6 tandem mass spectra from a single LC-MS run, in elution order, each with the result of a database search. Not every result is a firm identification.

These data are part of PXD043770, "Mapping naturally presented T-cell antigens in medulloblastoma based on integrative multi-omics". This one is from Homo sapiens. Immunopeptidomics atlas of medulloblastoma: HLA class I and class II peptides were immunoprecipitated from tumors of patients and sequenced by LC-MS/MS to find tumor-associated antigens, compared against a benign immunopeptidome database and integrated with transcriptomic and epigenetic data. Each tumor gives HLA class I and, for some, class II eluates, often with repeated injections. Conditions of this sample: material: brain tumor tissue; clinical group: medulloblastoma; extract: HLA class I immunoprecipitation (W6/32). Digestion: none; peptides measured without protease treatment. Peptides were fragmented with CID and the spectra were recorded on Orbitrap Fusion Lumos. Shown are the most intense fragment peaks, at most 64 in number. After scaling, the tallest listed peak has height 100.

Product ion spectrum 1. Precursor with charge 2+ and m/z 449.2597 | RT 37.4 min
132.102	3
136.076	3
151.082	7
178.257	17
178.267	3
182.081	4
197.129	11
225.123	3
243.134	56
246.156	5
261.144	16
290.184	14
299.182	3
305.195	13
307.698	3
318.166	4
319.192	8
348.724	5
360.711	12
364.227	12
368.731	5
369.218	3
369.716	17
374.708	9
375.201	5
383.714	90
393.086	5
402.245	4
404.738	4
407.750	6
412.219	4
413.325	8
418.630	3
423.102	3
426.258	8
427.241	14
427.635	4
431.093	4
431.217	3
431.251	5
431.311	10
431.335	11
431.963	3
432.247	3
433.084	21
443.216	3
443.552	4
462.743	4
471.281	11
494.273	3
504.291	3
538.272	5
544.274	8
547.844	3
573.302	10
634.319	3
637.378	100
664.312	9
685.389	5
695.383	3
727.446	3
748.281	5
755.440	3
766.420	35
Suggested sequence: AARQPIEL (fairly confident, 85%)
Calculated monoisotopic mass: 896.5080 Da | Share of listed intensity explained: 53% | Bonds covered: 5 of 7 | Residues the ladder does not order: P5-I6
Assignments:
132.102	y1
261.144	y2
471.281	y4
755.440	y6
299.182	b3
427.241	b4
637.378	b6
319.192	b6 2+
766.420	b7
383.714	b7 2+
243.134	y2-H2O
369.218	y6-H2O 2+
404.738	y7-H2O 2+
374.708	b7-H2O 2+
375.201	b7-NH3 2+

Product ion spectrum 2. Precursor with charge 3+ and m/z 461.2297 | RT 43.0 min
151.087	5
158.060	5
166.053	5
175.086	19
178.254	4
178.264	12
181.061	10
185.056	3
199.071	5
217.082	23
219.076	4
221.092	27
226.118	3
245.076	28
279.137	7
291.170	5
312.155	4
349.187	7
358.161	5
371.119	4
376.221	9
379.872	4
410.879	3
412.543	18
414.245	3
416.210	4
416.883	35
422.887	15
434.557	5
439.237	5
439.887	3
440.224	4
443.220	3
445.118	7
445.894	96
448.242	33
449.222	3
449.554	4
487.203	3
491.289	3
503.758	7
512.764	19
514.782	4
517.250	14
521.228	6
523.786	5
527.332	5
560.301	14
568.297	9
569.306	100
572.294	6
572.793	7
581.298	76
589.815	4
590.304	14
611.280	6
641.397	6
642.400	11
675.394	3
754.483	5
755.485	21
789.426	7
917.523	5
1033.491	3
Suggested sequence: unidentified

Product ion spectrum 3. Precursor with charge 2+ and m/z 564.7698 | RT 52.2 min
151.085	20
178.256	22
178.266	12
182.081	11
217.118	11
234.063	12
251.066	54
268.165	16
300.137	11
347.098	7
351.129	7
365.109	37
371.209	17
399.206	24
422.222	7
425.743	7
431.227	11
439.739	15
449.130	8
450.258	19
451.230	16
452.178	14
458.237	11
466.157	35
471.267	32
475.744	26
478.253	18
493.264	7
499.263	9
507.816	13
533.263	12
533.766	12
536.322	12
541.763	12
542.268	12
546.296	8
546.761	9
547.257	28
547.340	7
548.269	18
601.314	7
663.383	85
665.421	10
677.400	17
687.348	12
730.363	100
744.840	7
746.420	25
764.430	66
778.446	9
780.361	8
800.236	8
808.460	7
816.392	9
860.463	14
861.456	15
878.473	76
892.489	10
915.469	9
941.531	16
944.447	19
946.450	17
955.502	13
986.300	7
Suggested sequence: no reliable match

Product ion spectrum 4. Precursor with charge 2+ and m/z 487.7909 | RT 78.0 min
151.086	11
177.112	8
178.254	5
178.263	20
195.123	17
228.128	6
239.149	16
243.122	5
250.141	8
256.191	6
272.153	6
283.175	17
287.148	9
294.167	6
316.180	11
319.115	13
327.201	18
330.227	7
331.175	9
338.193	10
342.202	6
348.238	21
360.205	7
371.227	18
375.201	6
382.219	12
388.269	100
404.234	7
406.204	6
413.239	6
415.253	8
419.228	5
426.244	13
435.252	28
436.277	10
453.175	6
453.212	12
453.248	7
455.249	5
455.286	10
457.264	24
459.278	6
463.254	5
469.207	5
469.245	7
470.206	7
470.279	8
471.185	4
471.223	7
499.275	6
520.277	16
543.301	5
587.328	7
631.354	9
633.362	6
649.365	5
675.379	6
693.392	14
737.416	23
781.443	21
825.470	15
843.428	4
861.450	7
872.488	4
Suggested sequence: no peptide assigned

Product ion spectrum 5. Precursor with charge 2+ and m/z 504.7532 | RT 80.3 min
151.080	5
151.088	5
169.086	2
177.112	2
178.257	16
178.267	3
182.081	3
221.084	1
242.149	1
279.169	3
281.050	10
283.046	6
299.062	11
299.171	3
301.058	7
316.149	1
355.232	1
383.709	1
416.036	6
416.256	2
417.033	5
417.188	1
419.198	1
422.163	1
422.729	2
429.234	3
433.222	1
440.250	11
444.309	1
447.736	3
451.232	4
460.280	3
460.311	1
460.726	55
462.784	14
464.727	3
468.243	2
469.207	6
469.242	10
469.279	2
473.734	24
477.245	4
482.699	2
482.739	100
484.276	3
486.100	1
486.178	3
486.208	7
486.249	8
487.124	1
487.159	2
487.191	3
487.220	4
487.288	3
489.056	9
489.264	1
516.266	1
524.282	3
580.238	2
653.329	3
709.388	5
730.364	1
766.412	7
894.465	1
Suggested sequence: no peptide assigned

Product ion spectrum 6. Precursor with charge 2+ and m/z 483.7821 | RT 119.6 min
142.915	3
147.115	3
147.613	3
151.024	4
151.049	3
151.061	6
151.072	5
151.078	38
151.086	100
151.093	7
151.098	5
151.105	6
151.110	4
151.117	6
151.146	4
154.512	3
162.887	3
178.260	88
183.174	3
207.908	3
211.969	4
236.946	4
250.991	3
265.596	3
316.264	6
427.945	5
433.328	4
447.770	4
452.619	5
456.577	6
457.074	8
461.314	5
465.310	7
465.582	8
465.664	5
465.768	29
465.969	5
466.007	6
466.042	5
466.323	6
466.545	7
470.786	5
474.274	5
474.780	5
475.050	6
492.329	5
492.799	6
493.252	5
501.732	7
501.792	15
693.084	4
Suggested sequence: no confident match